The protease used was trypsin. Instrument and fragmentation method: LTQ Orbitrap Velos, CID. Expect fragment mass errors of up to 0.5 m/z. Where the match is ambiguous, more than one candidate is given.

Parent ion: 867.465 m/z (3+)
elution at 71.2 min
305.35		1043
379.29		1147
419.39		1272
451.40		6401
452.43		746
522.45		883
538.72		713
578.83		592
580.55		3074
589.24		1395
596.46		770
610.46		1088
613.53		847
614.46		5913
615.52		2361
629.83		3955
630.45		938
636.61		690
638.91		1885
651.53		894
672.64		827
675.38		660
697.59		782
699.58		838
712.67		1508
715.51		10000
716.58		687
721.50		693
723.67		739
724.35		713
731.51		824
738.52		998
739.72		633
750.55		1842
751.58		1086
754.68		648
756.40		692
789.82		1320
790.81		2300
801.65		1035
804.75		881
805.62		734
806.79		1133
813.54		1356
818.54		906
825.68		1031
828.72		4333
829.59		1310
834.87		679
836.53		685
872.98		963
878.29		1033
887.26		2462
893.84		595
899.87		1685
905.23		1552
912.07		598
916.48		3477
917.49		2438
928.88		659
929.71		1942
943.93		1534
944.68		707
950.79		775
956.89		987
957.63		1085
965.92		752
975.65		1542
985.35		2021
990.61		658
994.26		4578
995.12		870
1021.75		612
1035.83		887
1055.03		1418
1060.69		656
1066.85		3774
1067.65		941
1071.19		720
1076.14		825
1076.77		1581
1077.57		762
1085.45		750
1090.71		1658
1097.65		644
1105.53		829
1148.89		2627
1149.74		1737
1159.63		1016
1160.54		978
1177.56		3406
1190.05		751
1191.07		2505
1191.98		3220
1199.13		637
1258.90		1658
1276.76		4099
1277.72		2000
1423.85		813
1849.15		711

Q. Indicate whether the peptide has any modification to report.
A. Yes. Present: an iTRAQ 8-plex tag on the N-terminus and an iTRAQ 8-plex tag on K18.

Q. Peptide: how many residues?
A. It contains 18 residues.

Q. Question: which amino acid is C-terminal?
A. Residue: lysine (K).

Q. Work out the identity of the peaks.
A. 419.39 b1 | 451.40 y1 | 452.43 y1 13C | 580.55 b9-H2O^2 | 589.24 b9^2 or y7^2 | 596.46 y2-H2O | 614.46 y2 | 615.52 y2 13C | 629.83 b10-H2O^2 | 638.91 b10^2 | 672.64 b4 | 697.59 y3-H2O | 712.67 y9^2 or b11^2 | 715.51 y3 | 716.58 y3 13C | 801.65 b5 | 804.75 b13-H2O^2 | 813.54 b13^2 | 828.72 y4 | 829.59 y4 13C | 836.53 y11^2 | 878.29 b14-H2O^2 | 887.26 b14^2 | 929.71 b7 | 943.93 b15^2 | 957.63 y5-H2O | 975.65 y5 | 985.35 b16-H2O^2 | 994.26 b16^2 | 1066.85 b17-H2O^2 | 1076.77 b8 | 1090.71 y6 | 1159.63 y7-H2O or b9-H2O | 1177.56 y7 or b9 | 1276.76 b10 | 1277.72 b10 13C | 1423.85 y9 or b11

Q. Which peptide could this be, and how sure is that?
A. [iTRAQ8plex]-NGPVEGAFTVFSDFLTYK[iTRAQ8plex]
Certainty: high, 99%

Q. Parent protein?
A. Cathepsin B (Ctsb, P00787, Rattus norvegicus), residues 246 to 263.